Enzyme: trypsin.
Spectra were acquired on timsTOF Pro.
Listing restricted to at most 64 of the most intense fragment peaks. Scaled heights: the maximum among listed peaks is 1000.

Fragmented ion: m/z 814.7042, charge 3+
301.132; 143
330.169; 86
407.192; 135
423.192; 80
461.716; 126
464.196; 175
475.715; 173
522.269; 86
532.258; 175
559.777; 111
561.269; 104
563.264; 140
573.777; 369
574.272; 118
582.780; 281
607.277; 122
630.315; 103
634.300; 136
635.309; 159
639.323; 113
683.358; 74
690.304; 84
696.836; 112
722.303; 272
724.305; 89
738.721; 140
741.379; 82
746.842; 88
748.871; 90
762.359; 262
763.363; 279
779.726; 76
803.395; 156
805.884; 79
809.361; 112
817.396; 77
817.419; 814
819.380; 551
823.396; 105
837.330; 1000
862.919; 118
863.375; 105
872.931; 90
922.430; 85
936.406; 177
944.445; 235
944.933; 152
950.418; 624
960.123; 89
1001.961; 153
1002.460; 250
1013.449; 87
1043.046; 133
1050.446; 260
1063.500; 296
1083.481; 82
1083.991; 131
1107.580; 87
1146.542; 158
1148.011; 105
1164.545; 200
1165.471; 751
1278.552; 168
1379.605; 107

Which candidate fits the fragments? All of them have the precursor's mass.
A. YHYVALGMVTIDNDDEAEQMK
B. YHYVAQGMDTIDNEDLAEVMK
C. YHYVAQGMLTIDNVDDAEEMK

C. Per candidate, the matched b and y ions number 4 for A, 9 for B and 26 for C.

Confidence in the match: 99%
Annotation:
b2: 301.132
internal-TID: 330.169
y3: 407.192
b3: 464.196
b8++: 475.715
b9++: 532.258
b4: 563.264
b10-H2O++: 573.777
b10-NH3++: 574.272
b10++: 582.780
y5: 607.277
b11-H2O++: 630.315
b5: 634.300
b11++: 639.323
y12++: 690.304
b12++: 696.836
y6: 722.303
y13++: 746.842
b6: 762.359
b14++: 803.395
b7: 819.380
y7: 837.330
a8: 922.430
y8: 936.406
b17-H2O++: 944.933
b8: 950.418
y9: 1050.446
b9: 1063.500
b10-H2O: 1146.542
b10: 1164.545
y10: 1165.471
y11: 1278.552
y12: 1379.605